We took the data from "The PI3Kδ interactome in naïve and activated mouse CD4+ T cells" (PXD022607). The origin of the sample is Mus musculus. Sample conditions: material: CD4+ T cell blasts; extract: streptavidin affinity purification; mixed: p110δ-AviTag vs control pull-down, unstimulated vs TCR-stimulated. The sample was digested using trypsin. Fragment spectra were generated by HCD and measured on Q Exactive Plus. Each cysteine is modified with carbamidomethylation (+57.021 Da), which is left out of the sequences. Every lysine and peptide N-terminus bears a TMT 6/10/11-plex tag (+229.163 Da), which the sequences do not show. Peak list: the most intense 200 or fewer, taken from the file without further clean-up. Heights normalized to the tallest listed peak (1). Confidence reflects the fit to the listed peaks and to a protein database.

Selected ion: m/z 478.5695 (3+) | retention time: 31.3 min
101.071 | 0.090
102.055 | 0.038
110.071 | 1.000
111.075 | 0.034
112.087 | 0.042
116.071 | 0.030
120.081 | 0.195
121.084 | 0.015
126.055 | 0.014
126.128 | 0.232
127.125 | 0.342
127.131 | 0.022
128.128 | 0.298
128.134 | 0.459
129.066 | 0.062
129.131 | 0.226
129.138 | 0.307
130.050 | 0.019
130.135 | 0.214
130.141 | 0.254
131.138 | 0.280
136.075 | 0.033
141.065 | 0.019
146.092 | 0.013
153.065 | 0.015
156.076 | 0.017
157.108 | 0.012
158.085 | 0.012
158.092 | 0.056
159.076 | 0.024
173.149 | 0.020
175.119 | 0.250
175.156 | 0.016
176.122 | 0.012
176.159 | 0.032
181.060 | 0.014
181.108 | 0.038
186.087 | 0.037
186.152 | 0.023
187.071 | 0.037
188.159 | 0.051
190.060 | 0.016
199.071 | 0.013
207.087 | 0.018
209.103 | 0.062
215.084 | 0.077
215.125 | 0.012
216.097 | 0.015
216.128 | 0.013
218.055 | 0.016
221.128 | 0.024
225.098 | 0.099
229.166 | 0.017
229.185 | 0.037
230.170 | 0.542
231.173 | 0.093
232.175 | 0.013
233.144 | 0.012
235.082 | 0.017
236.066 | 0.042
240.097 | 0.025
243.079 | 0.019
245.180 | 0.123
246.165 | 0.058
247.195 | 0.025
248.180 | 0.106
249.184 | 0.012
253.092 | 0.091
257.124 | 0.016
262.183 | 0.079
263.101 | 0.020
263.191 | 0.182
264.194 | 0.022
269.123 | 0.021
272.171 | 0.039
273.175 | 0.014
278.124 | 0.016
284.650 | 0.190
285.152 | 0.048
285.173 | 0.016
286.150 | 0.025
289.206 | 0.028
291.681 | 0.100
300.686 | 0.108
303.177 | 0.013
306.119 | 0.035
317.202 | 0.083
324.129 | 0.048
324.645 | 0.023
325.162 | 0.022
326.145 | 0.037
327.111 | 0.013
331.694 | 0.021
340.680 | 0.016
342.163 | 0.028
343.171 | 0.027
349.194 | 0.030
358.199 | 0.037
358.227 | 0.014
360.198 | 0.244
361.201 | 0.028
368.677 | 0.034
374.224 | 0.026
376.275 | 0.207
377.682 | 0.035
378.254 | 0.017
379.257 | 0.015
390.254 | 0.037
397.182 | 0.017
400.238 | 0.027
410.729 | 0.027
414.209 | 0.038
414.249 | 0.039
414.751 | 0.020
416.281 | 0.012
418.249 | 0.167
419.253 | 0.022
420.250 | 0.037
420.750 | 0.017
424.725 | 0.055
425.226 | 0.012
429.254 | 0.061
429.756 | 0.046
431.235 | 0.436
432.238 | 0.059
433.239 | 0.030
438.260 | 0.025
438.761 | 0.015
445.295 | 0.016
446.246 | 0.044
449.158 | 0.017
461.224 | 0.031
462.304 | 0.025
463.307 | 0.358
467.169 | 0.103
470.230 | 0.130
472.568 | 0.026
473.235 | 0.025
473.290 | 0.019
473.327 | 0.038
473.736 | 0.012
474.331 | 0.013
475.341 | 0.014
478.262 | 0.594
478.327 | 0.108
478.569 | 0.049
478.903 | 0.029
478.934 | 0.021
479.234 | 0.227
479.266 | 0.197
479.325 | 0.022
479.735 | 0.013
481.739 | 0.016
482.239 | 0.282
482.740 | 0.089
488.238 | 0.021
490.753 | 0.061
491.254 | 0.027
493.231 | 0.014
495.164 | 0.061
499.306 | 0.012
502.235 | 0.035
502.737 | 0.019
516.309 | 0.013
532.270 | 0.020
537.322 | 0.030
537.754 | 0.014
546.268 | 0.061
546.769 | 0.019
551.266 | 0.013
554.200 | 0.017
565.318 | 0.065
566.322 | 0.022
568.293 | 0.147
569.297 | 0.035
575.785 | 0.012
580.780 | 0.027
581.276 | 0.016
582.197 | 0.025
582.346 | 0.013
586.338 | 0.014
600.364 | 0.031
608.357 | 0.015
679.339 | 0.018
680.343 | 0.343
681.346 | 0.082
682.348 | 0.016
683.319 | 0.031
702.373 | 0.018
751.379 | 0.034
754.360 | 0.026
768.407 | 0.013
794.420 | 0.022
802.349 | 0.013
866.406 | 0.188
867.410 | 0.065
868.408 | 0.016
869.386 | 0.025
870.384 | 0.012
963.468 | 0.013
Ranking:
1. STFDADHAGQR, probability 99%
Monoisotopic mass: 1432.6898 Da
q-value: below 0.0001
From protein: YLP motif-containing protein 1 (Ylpm1, Q9R0I7)
Measured neutral mass: 1432.687 Da
Order taken from the database: none
What each peak is: y1+ 175.119; y2+ 303.177; y3+ 360.198; y4+ 431.235; y5+ 568.293; y5++ 284.650; y6+ 683.319; y6++ 342.163; y7+ 754.360; y7++ 377.682; y8+ 869.386; b1+ 317.202; b2+ 418.249; b3+ 565.318; b4+ 680.343; b5+ 751.379; b6+ 866.406; b7++ 502.235; b8++ 537.754; y1-H2O+ 157.108; y1-NH3+ 158.092; y2-NH3+ 286.150; y3-NH3+ 343.171; y4-NH3+ 414.209; y5-NH3+ 551.266; y7-H2O++ 368.677; b2-H2O+ 400.238; b7-H2O++ 493.231; a1+ 289.206; a2+ 390.254; a3+ 537.322; precursor-H2O+++ 472.568; precursor+++ 478.569; internal-AG 129.066; internal-DA-CO 159.076; internal-HA-CO 181.108; internal-GQ 186.087; internal-DA 187.071; internal-HA 209.103; internal-DH-CO 225.098; internal-DH 253.092; internal-AGQ 257.124; internal-FD 263.101; internal-ADH 324.129; immonium Q 101.071; immonium H 110.071; immonium R-NH3 112.087; immonium F 120.081; whole tag 230.170; reporter 126.128; reporter 127.125; reporter 127.131; reporter 128.128; reporter 128.134; reporter 129.131; reporter 129.138; reporter 130.135; reporter 130.141; reporter 131.138; immonium H M+1 111.075; immonium F M+1 121.084; y1+ M+1 176.122; whole tag M+1 231.173; whole tag M+2 232.175; y5++ M+1 285.152; y3+ M+1 361.201; b2+ M+1 419.253; y4+ M+1 432.238; y4+ M+2 433.239; precursor+++ M+1 478.903; b7++ M+1 502.737; b3+ M+1 566.322; y5+ M+1 569.297; b4+ M+1 681.346; b4+ M+2 682.348; b6+ M+1 867.410; b6+ M+2 868.408; y8+ M+1 870.384